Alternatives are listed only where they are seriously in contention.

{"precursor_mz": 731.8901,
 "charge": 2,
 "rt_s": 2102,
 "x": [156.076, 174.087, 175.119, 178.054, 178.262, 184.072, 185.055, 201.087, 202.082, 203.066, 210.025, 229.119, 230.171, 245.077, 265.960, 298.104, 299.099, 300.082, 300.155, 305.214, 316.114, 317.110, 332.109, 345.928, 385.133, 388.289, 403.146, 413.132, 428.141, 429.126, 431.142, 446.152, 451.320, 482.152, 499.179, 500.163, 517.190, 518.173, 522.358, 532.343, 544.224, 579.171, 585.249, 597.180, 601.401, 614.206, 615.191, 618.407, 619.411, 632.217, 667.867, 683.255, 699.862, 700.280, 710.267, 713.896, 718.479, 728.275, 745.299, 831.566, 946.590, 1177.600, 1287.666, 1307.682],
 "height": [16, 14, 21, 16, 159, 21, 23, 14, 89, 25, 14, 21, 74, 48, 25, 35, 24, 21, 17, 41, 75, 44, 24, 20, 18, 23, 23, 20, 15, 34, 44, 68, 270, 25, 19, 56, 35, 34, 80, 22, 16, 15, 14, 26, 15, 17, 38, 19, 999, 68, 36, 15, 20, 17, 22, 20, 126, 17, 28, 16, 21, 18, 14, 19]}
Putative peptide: NSDEADLVPAK[TMTpro]
Probability correct: 0.99
Modifications: a TMTpro tag on K11; Formula: C56[13C]7H104N14[15N]2O23; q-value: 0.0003; Protein: Chromobox protein homolog 1 (Cbx1, P83917); Residues: 140-150; Taxon: Mus musculus; Measured neutral mass: 1461.766 Da
Assigned peaks: y1 451.320; y2 522.358; y3 619.411; y4 718.479; y5 831.566; y6 946.590; b2 202.082; b3 317.110; b4 446.152; b5 517.190; b6 632.217; b7 745.299; y3-H2O 601.401; b2-H2O 184.072; b2-NH3 185.055; b3-H2O 299.099; b3-NH3 300.082; b4-H2O 428.141; b4-NH3 429.126; b5-H2O 499.179; b5-NH3 500.163; b6-H2O 614.206; b6-NH3 615.191; b7-NH3 728.275; a2 174.087; int. EA 201.087; int. SD 203.066; int. DL 229.119; int. DE 245.077; int. DEA-H2O 298.104; int. ADL 300.155; int. DEA 316.114; int. SDE 332.109; int. SDEA 403.146; int. DEAD 431.142; whole tag 305.214

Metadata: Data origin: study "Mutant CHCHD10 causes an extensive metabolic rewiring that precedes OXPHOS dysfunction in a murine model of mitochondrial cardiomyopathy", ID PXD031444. The biological material was derived from Mus musculus. The proteins were cleaved with trypsin. Recorded with HCD fragmentation (instrument: Orbitrap Fusion Lumos).